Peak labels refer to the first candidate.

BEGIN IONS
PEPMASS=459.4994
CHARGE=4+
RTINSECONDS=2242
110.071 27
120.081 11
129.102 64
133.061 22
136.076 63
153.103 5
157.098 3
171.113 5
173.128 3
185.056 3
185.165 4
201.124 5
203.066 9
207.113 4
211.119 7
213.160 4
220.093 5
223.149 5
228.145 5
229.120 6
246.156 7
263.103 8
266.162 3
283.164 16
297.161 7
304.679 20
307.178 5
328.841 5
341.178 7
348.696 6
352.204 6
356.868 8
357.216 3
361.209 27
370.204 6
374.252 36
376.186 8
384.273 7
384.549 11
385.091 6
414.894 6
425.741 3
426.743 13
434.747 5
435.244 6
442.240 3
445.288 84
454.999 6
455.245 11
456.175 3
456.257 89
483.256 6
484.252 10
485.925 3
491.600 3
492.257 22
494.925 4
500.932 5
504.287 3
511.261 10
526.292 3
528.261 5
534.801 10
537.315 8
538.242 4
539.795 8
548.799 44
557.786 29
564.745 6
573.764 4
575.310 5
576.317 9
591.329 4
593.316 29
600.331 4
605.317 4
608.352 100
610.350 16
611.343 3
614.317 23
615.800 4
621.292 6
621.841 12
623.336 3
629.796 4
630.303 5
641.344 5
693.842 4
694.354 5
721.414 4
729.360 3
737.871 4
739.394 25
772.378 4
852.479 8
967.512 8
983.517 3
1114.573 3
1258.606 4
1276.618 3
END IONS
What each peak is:
  246.16 y2 +RA
  374.25 y3 +K
  445.29 y4 +A
  223.15 y4++
  608.35 y5 +Y
  304.68 y5++
  739.39 y6 +M
  370.20 y6++
  852.48 y7 +L
  426.74 y7++
  967.51 y8 +D
  484.25 y8++
  1114.57 y9 +F
  557.79 y9++
  621.84 y10++ +K
  414.89 y10+++
  228.15 b2 +AR
  456.26 b4 +LD
  593.32 b5 +H
  297.16 b5++
  721.41 b6 +K
  361.21 b6++
  434.75 b7++ +F
  983.52 b8 +D
  492.26 b8++
  548.80 b9++ +L
  614.32 b10++ +M
  591.33 y5-NH3
  211.12 b2-NH3
  575.31 b5-H2O
  352.20 b6-H2O++
  425.74 b7-H2O++
  483.26 b8-H2O++
  539.80 b9-H2O++
  605.32 b10-H2O++
  455.00 prec-H2O++++
  455.25 prec-NH3++++
  201.12 int(LD-CO)
  229.12 int(LD)
  263.10 int(FD)
  266.16 int(HK)
  376.19 int(FDL)
  528.26 int(DHKF)
  110.07 imm(H)
  120.08 imm(F)
  136.08 imm(Y)
Sequence: ARLDHKFDLMYAKRA (confidence 0.99)
Modifications: none
Elemental formula: C82H131N25O21S
Calculated monoisotopic mass: 1833.9672 Da
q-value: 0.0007
Precursor neutral mass: 1833.968 Da

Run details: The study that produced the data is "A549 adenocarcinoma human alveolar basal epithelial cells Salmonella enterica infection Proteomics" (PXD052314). Species listed for the study: Escherichia coli and Homo sapiens. A549 cells infected with Salmonella enterica; MAPP proteasome-peptide isolation, proteasome pull-down and whole-cell extract; trypsin digestion for shotgun; label-free LC-MS/MS on Orbitrap Exploris 480. The samples were not digested with a protease. Spectra were acquired by HCD fragmentation; the instrument was Orbitrap Exploris 480.